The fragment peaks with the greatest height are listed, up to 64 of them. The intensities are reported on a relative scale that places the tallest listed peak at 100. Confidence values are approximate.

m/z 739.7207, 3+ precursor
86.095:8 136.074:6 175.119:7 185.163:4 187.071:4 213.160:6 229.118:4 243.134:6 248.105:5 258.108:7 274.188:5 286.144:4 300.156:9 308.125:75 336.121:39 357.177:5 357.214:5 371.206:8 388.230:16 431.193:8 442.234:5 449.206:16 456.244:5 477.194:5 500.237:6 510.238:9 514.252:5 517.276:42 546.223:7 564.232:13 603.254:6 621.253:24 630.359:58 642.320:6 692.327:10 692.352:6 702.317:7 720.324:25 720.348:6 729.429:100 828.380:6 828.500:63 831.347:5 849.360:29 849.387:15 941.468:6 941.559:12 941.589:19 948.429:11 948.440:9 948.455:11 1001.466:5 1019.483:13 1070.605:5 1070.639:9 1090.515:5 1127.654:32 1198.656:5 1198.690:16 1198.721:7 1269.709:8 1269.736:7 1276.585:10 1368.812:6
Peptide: [Carbamidomethyl]-DYLDGVEVAAGELVVLENVR
How sure: 55%
Other contenders: D[Carbamidomethyl]YLDGVEVAAGELVVLENVR (5%)
Matched peaks under the best match:
86.095: imm(L/I)
136.074: imm(Y)
175.119: y1
187.071: GE internal
213.160: LV internal
229.118: LD internal
243.134: EL internal
258.108: AGE internal
274.188: y2
300.156: EVA internal
308.125: a2
336.121: b2
357.177: LEN internal
371.206: y3-NH3
388.230: y3
431.193: b3-H2O
449.206: b3
456.244: VLEN internal
500.237: y4-NH3
517.276: y4
546.223: b4-H2O
564.232: b4
621.253: b5
630.359: y5
692.327: a6
702.317: b6-H2O
720.324: b6
729.429: y6
828.500: y7
831.347: b7-H2O
849.360: b7
941.589: y8
948.429: b8
1001.466: b9-H2O
1019.483: b9
1070.605: y9
1090.515: b10
1127.654: y10
1198.690: y11
1269.709: y12
1276.585: b12

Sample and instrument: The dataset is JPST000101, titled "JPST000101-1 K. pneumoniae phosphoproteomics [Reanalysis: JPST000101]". The sample material stems from Klebsiella pneumoniae. Recorded for this sample: extract: phosphopeptide enrichment. The sample was digested using trypsin. The instrument used was TripleTOF 5600.